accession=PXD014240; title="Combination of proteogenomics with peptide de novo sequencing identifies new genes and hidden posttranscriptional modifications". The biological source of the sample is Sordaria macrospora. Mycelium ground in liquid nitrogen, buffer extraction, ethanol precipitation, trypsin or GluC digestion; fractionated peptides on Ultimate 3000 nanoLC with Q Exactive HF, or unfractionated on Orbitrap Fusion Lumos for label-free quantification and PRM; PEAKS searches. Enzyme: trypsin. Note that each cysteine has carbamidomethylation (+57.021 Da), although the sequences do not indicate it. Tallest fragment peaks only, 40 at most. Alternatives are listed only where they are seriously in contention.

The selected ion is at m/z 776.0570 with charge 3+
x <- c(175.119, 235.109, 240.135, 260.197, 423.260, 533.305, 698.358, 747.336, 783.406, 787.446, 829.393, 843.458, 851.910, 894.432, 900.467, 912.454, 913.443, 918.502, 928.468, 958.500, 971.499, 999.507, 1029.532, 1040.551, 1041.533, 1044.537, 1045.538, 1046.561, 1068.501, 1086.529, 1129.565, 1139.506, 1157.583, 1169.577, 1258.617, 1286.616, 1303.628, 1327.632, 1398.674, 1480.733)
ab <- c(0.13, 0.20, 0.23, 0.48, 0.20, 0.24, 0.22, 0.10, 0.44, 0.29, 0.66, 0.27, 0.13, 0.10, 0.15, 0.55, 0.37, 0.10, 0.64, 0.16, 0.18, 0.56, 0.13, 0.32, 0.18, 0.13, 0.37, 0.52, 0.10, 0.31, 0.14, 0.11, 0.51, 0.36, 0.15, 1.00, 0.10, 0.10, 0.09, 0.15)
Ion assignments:
mz,ion
1286.616,b12
829.393,b7
928.468,b8
999.507,b9
912.454,y8
1157.583,b11
260.197,y2
783.406,y7
913.443,y17-18^2+
1169.577,y10
1040.551,y9
1086.529,b10
698.358,b6
423.260,y3
235.109,int AY
900.467,a8
1480.733,y14-17
1258.617,a12
894.432,y8-18
1327.632,y12
1398.674,y13
Sequences that fit:
* QTRPQSMVASAEKESAMAYIK | near certain
Modifications: none; Bond coverage: 11 of 20; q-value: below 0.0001; Protein match: Uncharacterized protein (SMACR_01977, A0A8S8ZPR4); Position in protein: 386-406; Neutral mass: 2325.149 Da